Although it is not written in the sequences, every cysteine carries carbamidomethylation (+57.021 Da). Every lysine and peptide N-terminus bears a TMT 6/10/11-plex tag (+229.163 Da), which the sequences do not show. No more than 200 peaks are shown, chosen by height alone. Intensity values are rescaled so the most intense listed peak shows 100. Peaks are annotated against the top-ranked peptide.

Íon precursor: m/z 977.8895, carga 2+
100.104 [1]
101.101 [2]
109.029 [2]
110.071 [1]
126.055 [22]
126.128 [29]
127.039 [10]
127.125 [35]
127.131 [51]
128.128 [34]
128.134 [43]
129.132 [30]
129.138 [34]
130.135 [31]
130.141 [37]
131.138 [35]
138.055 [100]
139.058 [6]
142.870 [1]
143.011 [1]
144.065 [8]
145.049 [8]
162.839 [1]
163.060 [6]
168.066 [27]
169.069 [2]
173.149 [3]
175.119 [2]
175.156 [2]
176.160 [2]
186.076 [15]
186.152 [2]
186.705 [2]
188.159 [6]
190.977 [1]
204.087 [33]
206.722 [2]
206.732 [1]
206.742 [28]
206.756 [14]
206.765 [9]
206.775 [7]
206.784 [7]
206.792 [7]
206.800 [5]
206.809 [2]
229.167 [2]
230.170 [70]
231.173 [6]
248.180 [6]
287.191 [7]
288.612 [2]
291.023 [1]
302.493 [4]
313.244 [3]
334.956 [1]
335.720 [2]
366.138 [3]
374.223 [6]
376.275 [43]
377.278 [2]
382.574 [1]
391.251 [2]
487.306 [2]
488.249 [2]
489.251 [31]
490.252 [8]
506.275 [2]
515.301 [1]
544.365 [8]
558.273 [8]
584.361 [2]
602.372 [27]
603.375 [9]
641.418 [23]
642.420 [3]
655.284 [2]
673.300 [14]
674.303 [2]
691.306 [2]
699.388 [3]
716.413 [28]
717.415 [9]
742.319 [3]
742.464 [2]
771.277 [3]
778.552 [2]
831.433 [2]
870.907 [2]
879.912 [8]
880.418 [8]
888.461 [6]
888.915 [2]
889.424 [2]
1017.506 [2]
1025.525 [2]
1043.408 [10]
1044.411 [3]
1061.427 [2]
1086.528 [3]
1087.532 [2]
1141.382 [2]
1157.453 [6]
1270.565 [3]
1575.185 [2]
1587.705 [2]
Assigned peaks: 376.28 = y1, 602.37 = y3, 716.41 = y4, 831.43 = y5, 888.46 = y6, 1017.51 = y7, 287.19 = b1, 374.22 = b2, 489.25 = b3, 771.28 = b5, 487.31 = y2-H2O, 584.36 = y3-H2O, 699.39 = y4-NH3, 1086.53 = y8-H3PO4, 558.27 = b4-H3PO4, 673.30 = b5-H3PO4, 1141.38 = b9-H3PO4, 230.17 = whole tag, 126.13 = reporter ion, 127.13 = reporter ion, 127.13 = reporter ion, 128.13 = reporter ion, 128.13 = reporter ion, 129.13 = reporter ion, 129.14 = reporter ion, 130.14 = reporter ion, 130.14 = reporter ion, 131.14 = reporter ion, 231.17 = whole tag 13C, 377.28 = y1 13C, 490.25 = b3 13C, 603.38 = y3 13C, 674.30 = b5-H3PO4 13C, 717.42 = y4 13C, 1087.53 = y8-H3PO4 13C
Proposed sequence: GSDS(+79.97)DS(+79.97)EGDNPEK
Estimated probability: 99%
Theoretical neutral mass: 1953.7648 Da; Precursor mass error: -0.2 ppm; Taxon: Homo sapiens; Stretches of unproven order: S4-D5, P11-E12

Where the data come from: organism=Homo sapiens. Sample details: strain: MCF-7; material: cells; mixed conditions: estrogen; estrogen plus rapamycin. These spectra were measured on Q Exactive.